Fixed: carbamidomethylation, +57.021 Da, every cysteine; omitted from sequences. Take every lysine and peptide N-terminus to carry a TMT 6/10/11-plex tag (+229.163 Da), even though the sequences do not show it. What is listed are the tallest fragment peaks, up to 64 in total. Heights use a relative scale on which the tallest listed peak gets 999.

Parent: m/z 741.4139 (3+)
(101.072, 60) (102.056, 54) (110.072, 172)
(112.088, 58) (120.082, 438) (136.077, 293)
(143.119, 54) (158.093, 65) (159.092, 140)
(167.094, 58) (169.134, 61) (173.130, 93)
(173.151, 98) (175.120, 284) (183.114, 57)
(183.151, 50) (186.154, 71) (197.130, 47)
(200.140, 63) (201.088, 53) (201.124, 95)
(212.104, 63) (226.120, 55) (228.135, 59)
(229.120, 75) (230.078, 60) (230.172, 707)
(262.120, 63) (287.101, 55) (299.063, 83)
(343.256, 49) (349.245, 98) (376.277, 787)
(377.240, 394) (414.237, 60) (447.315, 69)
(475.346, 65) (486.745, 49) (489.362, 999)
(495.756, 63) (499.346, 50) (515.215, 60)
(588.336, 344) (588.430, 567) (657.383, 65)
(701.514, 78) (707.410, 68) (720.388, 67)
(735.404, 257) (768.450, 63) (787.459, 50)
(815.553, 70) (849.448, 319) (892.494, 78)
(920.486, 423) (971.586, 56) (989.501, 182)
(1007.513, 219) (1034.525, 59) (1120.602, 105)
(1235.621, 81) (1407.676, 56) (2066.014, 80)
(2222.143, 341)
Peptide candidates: {"FPNFNASLDGDNLVLK": "confident"}
Calculated monoisotopic mass: 2221.2149 Da
Precursor error: +2.3 ppm
Bonds covered: 13 of 15
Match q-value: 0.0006
Precursor neutral mass: 2221.220 Da
Residues whose order the peaks leave open: P2-N3, G10-D11
Identified fragments: 120.082 [imm F], 173.130 [int(SL-CO)], 183.114 [int(SL-H2O)], 200.140 [int(NL-CO)], 201.124 [int(SL)], 212.104 [int(PN)], 228.135 [int(NL)], 229.120 [int(LD)], 230.078 [int(DN)], 230.172 [tag ion], 262.120 [int(NF)], 287.101 [int(GDN)], 349.245 [a1], 376.277 [y1], 377.240 [b1], 489.362 [y2], 588.336 [b3], 588.430 [y3], 701.514 [y4], 707.410 [a4], 735.404 [b4], 815.553 [y5], 849.448 [b5], 892.494 [a6], 920.486 [b6], 989.501 [b7-H2O], 1007.513 [b7], 1120.602 [b8], 1235.621 [b9], 1407.676 [b11]

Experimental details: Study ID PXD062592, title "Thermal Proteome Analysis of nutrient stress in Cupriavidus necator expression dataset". This one is from Cupriavidus necator H16. Conditions of this sample: strain: H16; material: cells. Proteins were proteolysed with trypsin. Instrument | Q Exactive. The peak lists were processed by MaxQuant, which moves fragments of known charge to their 1+ m/z.